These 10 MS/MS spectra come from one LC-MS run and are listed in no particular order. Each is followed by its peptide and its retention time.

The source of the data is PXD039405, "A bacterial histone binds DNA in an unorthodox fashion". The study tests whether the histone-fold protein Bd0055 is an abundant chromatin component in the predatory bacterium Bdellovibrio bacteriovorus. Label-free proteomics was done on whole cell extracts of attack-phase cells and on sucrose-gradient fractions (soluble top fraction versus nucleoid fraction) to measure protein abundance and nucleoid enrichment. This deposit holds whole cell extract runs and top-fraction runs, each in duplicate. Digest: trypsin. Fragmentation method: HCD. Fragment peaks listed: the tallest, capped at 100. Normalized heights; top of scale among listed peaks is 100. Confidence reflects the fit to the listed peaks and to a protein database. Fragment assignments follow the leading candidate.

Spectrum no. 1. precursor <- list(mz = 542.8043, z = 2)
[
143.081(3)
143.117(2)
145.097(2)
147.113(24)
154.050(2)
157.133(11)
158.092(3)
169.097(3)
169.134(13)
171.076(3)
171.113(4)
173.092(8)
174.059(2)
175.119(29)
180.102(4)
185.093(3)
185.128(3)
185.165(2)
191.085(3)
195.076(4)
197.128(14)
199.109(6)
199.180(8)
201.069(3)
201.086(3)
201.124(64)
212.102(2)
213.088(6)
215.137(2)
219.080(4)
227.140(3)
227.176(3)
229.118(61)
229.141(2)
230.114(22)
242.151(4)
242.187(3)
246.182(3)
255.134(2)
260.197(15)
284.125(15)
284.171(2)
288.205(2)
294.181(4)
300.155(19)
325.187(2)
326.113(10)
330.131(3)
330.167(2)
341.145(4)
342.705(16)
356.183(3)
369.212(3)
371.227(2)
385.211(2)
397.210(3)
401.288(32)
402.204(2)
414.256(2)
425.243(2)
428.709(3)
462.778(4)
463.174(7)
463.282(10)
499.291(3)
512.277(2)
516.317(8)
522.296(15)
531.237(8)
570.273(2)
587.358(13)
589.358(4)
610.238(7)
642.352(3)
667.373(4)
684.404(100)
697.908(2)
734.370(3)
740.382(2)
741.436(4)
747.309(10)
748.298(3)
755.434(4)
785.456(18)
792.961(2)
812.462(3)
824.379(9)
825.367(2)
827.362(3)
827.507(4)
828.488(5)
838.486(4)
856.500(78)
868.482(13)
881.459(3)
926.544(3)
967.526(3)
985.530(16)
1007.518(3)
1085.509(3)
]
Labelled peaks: 145.097 internal-AT-28 | 158.092 y(1)-17 | 169.097 internal-PA | 171.113 internal-TP-28 | 173.092 internal-AT | 175.119 y(1) | 199.109 internal-TP | 199.180 internal-IL-28 | 201.086 internal-EA | 201.124 a(2) | 227.176 internal-IL | 229.118 b(2) | 284.125 internal-PAD | 288.205 y(2) | 294.181 y(5)^2 | 300.155 b(3) | 342.705 y(6)^2 | 397.210 internal-PADI | 401.288 y(3) | 499.291 y(4)-17 | 516.317 y(4) | 587.358 y(5) | 667.373 y(6)-17 | 684.404 y(6) | 785.456 y(7) | 838.486 y(8)-18 | 856.500 y(8) | 967.526 y(9)-18 | 985.530 y(9)
Matches:
1. VEATPADILR - almost certain
Elution time: 88.0 minutes

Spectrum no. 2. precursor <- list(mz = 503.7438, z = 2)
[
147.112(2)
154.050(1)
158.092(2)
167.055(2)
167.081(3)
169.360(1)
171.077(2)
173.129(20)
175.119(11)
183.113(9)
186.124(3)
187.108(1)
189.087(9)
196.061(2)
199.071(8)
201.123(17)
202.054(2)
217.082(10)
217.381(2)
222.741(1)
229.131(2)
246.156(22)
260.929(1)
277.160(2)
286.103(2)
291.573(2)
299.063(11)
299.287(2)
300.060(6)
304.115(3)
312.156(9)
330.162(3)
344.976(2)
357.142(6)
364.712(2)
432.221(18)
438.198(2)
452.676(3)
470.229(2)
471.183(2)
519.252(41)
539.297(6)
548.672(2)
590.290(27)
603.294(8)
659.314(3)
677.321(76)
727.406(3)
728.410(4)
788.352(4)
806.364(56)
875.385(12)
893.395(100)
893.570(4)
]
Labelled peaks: 158.092 y(1)-17 | 173.129 a(2) | 175.119 y(1) | 183.113 b(2)-18 | 189.087 internal-SE-28 | 199.071 internal-SE-18 | 201.123 b(2) | 217.082 internal-SE | 229.131 y(2)-17 | 246.156 y(2) | 286.103 internal-SES-18 | 304.115 internal-SES | 312.156 b(3)-18 | 432.221 y(4) | 438.198 y(9)-18^2 | 470.229 b(5)-18 | 519.252 y(5) | 590.290 y(6) | 659.314 y(7)-18 | 677.321 y(7) | 788.352 y(8)-18 | 806.364 y(8) | 875.385 y(9)-18 | 893.395 y(9)
Matches:
1. ISESASGEAR - almost certain
Elution time: 33.7 minutes

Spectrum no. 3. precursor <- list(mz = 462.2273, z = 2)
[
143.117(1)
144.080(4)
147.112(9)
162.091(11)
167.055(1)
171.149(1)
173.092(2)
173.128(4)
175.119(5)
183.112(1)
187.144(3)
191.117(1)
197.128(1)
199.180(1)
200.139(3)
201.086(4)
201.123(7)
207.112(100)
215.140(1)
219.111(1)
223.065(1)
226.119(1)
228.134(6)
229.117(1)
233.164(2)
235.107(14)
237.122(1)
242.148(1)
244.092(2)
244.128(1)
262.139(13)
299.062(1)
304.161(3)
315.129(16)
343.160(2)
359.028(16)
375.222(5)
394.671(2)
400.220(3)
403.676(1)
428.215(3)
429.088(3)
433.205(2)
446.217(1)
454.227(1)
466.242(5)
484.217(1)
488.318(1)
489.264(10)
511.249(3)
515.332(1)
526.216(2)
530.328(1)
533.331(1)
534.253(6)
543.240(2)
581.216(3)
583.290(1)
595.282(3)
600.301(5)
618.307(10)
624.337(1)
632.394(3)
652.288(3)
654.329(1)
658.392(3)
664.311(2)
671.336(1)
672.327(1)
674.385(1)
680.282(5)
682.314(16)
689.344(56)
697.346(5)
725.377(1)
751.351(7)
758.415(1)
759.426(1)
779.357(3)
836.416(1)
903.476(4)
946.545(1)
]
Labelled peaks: 147.112 y(1) | 173.092 internal-AE-28 | 191.117 internal-FA-28 | 200.139 internal-NL-28 | 201.086 internal-AE | 201.123 internal-LD-28 | 207.112 a(2) | 219.111 internal-FA | 228.134 internal-NL | 229.117 internal-LD | 235.107 b(2) | 244.092 internal-EN | 244.128 y(2)-18 | 262.139 y(2) | 315.129 internal-AEN | 343.160 internal-NLD | 375.222 y(3) | 428.215 internal-AENL | 489.264 y(4) | 600.301 y(5)-18 | 618.307 y(5) | 671.336 y(6)-18 | 689.344 y(6) | 836.416 y(7)
Matches:
1. SFAENLDK - almost certain
Elution time: 58.6 minutes

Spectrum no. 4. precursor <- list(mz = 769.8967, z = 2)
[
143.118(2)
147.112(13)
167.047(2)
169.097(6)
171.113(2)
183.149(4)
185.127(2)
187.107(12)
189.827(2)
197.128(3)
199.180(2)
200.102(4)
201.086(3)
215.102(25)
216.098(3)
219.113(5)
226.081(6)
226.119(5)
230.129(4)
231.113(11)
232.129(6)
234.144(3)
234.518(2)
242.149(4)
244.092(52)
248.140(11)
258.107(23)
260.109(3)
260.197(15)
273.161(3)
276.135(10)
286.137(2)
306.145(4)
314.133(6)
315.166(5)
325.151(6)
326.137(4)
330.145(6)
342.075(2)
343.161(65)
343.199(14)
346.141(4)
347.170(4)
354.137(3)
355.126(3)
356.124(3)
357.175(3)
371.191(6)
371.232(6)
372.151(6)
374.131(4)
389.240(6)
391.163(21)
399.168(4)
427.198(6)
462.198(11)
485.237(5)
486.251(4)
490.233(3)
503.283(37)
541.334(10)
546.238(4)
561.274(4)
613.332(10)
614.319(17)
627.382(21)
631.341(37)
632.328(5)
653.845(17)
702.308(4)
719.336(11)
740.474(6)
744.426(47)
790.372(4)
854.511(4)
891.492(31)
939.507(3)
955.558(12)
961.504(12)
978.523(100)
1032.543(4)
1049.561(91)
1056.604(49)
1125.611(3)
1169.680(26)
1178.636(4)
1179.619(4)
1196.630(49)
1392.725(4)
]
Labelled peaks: 147.112 y(1) | 187.107 a(2) | 215.102 b(2) | 216.098 internal-DQ-28 | 219.113 internal-FA | 242.149 internal-LQ | 244.092 internal-DQ | 248.140 internal-QF-28 | 260.197 y(2) | 276.135 internal-QF | 306.145 internal-FAS | 315.166 a(3) | 325.151 b(3)-18 | 326.137 b(3)-17 | 343.161 b(3) | 347.170 internal-QFA | 357.175 internal-NEL | 371.232 y(3)-18 | 372.151 internal-QNE | 389.240 y(3) | 391.163 internal-DQF | 462.198 internal-DQFA | 485.237 internal-LQNE | 486.251 y(4)-17 | 490.233 b(4) | 503.283 y(4) | 613.332 y(5)-18 | 614.319 y(5)-17 | 631.341 y(5) | 653.845 y(11)-18^2 | 744.426 y(6) | 891.492 y(7) | 961.504 y(8)-17 | 978.523 y(8) | 1032.543 y(9)-17 | 1049.561 y(9) | 1196.630 y(10)
Matches:
1. VDQFASFLQNELK - almost certain
Elution time: 127.7 minutes

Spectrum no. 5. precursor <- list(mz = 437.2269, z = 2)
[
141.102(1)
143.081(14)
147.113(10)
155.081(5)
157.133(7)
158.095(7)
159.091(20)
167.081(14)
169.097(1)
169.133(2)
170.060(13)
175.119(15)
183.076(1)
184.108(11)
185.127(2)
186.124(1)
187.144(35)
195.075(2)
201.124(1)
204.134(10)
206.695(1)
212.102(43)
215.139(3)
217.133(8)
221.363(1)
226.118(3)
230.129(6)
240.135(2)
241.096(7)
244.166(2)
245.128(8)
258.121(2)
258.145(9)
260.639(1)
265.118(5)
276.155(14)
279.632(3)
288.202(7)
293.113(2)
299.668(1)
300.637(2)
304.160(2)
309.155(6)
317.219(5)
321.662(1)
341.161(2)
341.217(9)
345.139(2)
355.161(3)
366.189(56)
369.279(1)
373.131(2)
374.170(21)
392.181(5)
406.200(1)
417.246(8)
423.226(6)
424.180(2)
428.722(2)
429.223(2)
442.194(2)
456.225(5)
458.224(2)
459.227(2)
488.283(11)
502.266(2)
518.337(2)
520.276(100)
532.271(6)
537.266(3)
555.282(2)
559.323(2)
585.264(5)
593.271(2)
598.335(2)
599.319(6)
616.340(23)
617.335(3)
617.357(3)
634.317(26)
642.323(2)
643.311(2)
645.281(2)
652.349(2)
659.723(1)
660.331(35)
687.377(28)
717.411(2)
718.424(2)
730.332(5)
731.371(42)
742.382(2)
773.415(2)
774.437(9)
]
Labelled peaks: 143.081 b(2) | 147.113 y(1) | 240.135 b(3) | 258.145 y(2)-18 | 260.639 y(4)^2 | 276.155 y(2) | 309.155 internal-PNP | 366.189 y(6)^2 | 374.170 internal-PFE | 406.200 y(3)-17 | 423.226 y(3) | 456.225 internal-PNPF | 502.266 y(4)-18 | 520.276 y(4) | 585.264 internal-PNPFE | 634.317 y(5) | 731.371 y(6)
Matches:
1. AAPNPFEK - almost certain
Elution time: 59.4 minutes

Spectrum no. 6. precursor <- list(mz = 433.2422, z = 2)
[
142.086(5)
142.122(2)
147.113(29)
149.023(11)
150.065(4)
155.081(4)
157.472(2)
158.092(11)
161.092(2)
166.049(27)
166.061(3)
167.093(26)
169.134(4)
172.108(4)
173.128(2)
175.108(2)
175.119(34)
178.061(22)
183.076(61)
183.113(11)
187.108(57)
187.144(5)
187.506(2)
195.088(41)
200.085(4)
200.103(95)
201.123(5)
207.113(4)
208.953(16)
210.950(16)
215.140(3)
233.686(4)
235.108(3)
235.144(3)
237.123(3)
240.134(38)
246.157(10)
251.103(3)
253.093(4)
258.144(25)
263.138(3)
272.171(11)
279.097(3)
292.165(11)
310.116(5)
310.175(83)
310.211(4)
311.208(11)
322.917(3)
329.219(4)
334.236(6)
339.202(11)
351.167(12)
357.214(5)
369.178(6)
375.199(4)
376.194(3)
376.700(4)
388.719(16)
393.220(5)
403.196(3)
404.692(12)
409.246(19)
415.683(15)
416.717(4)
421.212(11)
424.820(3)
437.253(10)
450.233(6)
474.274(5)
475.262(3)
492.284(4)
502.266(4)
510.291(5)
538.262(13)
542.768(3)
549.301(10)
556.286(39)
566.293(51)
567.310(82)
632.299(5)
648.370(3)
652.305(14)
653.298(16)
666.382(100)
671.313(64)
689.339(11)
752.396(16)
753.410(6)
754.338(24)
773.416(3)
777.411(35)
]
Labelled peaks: 147.113 y(1) | 172.108 a(2) | 183.076 b(2)-17 | 200.103 b(2) | 240.134 internal-VGT-18 | 258.144 internal-VGT | 292.165 y(2)-18 | 310.175 y(2) | 357.214 internal-VGTV | 388.719 y(7)-18^2 | 409.246 y(3) | 492.284 y(4)-18 | 510.291 y(4) | 549.301 y(5)-18 | 567.310 y(5) | 648.370 y(6)-18 | 666.382 y(6) | 777.411 y(7)-17
Matches:
1. AQVGTVYK - almost certain
Elution time: 44.2 minutes

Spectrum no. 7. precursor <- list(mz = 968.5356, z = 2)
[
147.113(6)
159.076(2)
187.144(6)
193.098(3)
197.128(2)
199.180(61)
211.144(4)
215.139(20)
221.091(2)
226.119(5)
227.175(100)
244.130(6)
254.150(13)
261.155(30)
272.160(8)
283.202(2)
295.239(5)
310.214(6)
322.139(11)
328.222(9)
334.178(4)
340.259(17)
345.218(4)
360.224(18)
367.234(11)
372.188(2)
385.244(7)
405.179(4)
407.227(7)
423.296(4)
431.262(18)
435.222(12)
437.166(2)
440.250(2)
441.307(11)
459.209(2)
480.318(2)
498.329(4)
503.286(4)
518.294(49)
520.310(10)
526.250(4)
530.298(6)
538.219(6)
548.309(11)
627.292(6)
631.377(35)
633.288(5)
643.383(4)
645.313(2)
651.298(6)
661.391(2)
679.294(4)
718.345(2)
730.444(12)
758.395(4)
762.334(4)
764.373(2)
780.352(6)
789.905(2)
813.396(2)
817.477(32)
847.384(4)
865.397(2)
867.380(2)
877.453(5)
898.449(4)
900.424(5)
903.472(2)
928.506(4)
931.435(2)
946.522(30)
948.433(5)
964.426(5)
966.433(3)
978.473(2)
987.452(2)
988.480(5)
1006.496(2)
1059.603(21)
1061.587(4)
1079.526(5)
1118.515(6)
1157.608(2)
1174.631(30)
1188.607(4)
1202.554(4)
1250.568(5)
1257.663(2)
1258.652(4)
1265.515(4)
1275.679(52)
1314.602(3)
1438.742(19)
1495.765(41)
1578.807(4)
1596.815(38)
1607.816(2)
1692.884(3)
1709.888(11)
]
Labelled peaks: 147.113 y(1) | 159.076 internal-TG | 187.144 internal-LT-28 | 193.098 internal-GY-28 | 197.128 internal-LT-18 | 199.180 a(2) | 215.139 internal-LT | 221.091 internal-GY | 227.175 b(2) | 244.130 y(2)-17 | 254.150 internal-LTG-18 | 261.155 y(2) | 272.160 internal-LTG | 310.214 internal-LLT-18 | 322.139 internal-TGY | 328.222 internal-LLT | 340.259 b(3) | 360.224 y(3) | 372.188 internal-SAVN | 385.244 internal-LLTG | 423.296 b(4)-18 | 431.262 y(4) | 435.222 internal-LTGY | 437.166 internal-GYTD | 441.307 b(4) | 459.209 internal-TDLE | 480.318 b(5)-18 | 498.329 b(5) | 518.294 y(5) | 631.377 y(6) | 643.383 b(6)-18 | 661.391 b(6) | 730.444 y(7) | 789.905 y(15)-18^2 | 817.477 y(8) | 903.472 y(17)-17^2 | 928.506 y(9)-18 | 946.522 y(9) | 1059.603 y(10) | 1157.608 y(11)-17 | 1174.631 y(11) | 1188.607 b(11)-18 | 1257.663 y(12)-18 | 1258.652 y(12)-17 | 1275.679 y(12) | 1438.742 y(13) | 1495.765 y(14) | 1578.807 y(15)-18 | 1596.815 y(15) | 1709.888 y(16)
Matches:
1. ILLTGYTDLESVISAVNK - almost certain
Elution time: 135.6 minutes

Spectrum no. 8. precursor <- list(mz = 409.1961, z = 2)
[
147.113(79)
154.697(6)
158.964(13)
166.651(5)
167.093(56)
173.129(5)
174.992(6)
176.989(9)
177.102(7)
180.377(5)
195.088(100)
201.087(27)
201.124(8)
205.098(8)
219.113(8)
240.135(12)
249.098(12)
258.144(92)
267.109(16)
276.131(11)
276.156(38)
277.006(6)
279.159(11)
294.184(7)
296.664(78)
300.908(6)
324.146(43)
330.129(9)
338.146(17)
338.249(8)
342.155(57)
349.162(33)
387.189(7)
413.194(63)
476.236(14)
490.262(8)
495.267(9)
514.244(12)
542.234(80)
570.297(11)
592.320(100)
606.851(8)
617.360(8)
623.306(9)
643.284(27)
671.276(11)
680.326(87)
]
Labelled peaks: 147.113 y(1) | 167.093 a(2) | 177.102 internal-GF-28 | 195.088 b(2) | 201.087 internal-AE | 205.098 internal-GF | 219.113 internal-FA | 258.144 y(2)-18 | 276.156 y(2) | 324.146 b(3)-18 | 330.129 internal-AEE | 342.155 b(3) | 387.189 y(3)-18 | 413.194 b(4) | 476.236 y(4) | 514.244 a(5) | 542.234 b(5) | 623.306 y(5) | 643.284 a(6) | 671.276 b(6) | 680.326 y(6)
Matches:
1. HGFAEEK - almost certain
Elution time: 31.8 minutes

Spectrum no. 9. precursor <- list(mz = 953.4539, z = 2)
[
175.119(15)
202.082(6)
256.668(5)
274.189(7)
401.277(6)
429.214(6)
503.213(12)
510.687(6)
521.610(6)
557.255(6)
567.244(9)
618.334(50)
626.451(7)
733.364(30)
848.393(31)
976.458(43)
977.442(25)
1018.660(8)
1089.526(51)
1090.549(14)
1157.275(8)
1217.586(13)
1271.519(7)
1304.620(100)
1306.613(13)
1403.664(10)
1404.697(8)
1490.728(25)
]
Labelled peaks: 175.119 y(1) | 202.082 internal-NS | 274.189 y(2) | 503.213 b(5) | 618.334 y(5) | 733.364 y(6) | 848.393 y(7) | 976.458 y(8) | 1089.526 y(9) | 1217.586 y(10) | 1271.519 b(12)-17 | 1304.620 y(11) | 1403.664 y(12) | 1490.728 y(13)
Matches:
1. ATENSVSQLQDDGTWVR - almost certain
Elution time: 95.2 minutes

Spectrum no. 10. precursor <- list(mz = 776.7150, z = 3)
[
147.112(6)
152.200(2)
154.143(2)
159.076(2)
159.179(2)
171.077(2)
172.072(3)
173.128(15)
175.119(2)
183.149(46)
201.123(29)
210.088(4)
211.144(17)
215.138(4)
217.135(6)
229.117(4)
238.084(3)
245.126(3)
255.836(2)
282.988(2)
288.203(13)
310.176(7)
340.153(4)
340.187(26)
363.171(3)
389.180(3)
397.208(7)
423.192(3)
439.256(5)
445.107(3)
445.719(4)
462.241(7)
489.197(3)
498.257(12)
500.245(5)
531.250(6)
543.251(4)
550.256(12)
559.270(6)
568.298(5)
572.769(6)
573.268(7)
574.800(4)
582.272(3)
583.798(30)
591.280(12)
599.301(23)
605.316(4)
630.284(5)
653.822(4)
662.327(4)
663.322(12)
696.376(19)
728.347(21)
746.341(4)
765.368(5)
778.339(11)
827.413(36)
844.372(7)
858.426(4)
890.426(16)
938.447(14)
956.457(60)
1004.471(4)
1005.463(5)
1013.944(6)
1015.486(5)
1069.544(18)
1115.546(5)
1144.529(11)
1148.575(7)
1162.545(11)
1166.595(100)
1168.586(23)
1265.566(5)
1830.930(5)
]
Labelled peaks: 147.112 y(1) | 159.076 internal-GT | 171.077 b(2)-64 | 172.072 internal-NG | 183.149 internal-PI-28 | 201.123 internal-VE-28 | 211.144 internal-PI | 229.117 internal-VE | 310.176 y(2) | 340.187 internal-PIE | 363.171 b(3) | 389.180 b(7)^2 | 397.208 y(3) | 439.256 internal-PIEV | 445.719 b(8)^2 | 462.241 b(4) | 498.257 y(4) | 531.250 b(10)^2 | 568.298 internal-PIEVE | 572.769 b(11)-18^2 | 573.268 b(5)-18 | 574.800 y(10)-18^2 | 582.272 y(5)-17 | 583.798 y(10)^2 | 591.280 b(5) | 599.301 y(5) | 653.822 y(12)-18^2 | 662.327 b(6) | 728.347 y(6) | 827.413 y(7) | 890.426 b(8) | 938.447 y(8)-18 | 956.457 y(8) | 1004.471 b(9) | 1069.544 y(9) | 1144.529 b(11)-18 | 1148.575 y(10)-18 | 1162.545 b(11) | 1166.595 y(10)
Matches:
1. M(+15.99)SKVEADLNGTPIEVETTSYK - almost certain
Elution time: 86.7 minutes